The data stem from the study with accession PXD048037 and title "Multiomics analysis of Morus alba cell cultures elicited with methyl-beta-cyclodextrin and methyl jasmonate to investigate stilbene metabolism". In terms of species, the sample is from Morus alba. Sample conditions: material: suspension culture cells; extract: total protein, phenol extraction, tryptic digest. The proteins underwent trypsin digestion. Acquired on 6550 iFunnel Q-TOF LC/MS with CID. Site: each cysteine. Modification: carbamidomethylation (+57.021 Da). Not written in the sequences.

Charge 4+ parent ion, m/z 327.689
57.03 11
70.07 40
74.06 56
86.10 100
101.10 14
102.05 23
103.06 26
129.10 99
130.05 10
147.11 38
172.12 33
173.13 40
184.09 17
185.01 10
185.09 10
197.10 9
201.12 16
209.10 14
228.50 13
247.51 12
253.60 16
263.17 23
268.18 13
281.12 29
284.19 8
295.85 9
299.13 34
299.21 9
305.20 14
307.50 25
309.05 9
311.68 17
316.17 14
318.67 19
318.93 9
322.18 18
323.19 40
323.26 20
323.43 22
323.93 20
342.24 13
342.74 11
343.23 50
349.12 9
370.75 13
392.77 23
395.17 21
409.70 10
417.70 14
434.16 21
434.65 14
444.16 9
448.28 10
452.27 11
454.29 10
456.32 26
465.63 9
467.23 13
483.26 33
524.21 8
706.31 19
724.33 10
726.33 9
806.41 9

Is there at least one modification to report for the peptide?
The answer is no.

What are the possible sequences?
AHGEETVKIPVK
Confidence: 99%

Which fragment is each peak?
70.07 imm(P); 74.06 y1++; 86.10 imm(L/I); 129.10 y1-H2O; 147.11 y1; 172.12 y3++; 209.10 b2; 228.50 y6+++; 253.60 b5-H2O++; 305.20 y8+++; 323.19 p-H2O++++; 323.43 p-NH3++++; 343.23 y3; 392.77 y7++; 395.17 b4; 417.70 b8-H2O++; 448.28 y8-H2O++; 456.32 y4; 483.26 b9++; 524.21 b5; 706.31 b7-H2O; 724.33 b7

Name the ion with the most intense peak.
The ion imm(L/I) accounts for m/z 86.10: the immonium ion of leucine or isoleucine.

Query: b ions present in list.
b2, b4, b5, b7 and b9.

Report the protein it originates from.
Late embryogenesis abundant protein Lea14-A (L484_020339, W9RF40, Morus notabilis), residues 121 to 132.